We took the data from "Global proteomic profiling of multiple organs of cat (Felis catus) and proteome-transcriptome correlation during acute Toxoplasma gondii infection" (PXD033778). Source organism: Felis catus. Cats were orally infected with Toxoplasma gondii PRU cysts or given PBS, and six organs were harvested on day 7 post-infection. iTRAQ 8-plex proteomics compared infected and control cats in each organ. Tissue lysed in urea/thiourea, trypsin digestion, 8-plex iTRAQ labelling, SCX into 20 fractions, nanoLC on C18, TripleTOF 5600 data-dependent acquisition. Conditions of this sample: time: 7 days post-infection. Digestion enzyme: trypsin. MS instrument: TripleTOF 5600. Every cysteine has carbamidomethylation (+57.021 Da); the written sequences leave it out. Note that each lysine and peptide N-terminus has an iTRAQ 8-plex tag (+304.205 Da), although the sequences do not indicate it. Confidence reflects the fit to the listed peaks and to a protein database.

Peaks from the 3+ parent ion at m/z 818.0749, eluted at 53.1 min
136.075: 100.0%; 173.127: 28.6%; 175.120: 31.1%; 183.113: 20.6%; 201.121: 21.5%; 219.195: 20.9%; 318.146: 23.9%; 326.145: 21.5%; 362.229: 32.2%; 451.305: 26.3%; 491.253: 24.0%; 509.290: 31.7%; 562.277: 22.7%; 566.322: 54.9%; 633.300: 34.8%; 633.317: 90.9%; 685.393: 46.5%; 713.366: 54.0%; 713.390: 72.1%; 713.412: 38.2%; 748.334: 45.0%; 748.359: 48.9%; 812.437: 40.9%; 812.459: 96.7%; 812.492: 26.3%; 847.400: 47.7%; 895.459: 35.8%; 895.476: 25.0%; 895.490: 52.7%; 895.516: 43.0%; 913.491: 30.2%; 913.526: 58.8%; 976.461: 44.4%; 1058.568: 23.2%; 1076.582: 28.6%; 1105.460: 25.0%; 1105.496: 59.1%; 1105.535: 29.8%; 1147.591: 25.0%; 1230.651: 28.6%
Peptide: GFGFVTYATVEEVDAAMNAR [0.99]
Modifications: only the fixed ones; Chemical formula: C102[13C]7H166N27[15N]O34S; Monoisotopic mass: 2451.2047 Da; Precursor error: -0.8 ppm; Explained intensity: 64%; Precursor neutral mass: 2451.203 Da
Peak annotations: 175.12: y1, 562.28: y5, 633.32: y6, 748.33: y7, 847.40: y8, 976.46: y9, 1105.50: y10, 362.23: b1, 566.32: b3, 713.39: b4, 812.46: b5, 913.53: b6, 1076.58: b7, 1147.59: b8, 895.49: b6-H2O, 1058.57: b7-H2O, 1230.65: b9-H2O, 685.39: a4, 173.13: internal-VT-CO, 183.11: internal-VT-H2O, 201.12: internal-VT, 136.08: Imm-Y